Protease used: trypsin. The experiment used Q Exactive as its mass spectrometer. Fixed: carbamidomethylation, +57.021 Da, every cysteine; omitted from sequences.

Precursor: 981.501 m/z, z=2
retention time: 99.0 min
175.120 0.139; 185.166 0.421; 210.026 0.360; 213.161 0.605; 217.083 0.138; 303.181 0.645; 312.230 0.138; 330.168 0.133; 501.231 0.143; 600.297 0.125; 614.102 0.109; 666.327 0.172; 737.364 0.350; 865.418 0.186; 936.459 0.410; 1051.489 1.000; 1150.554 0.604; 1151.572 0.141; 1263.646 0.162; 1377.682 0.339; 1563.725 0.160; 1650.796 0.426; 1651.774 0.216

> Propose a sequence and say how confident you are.
VIVSGENLVDAQATFDQR (very high, 99%)

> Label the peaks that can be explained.
175.120 y1, 185.166 a2, 213.161 b2, 303.181 y2, 312.230 b3, 666.327 y5, 737.364 y6, 865.418 y7, 936.459 y8, 1051.489 y9, 1150.554 y10, 1263.646 y11, 1377.682 y12, 1650.796 y15

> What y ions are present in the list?
y1, y2, y5, y6, y7, y8, y9, y10, y11, y12 and y15.

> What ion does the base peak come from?
What appears at m/z 1051.489 is y9, namely the last 9 residues (DAQATFDQR), charge 1+.

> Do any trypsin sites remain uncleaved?
Zero missed sites.

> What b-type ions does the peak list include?
b2 and b3.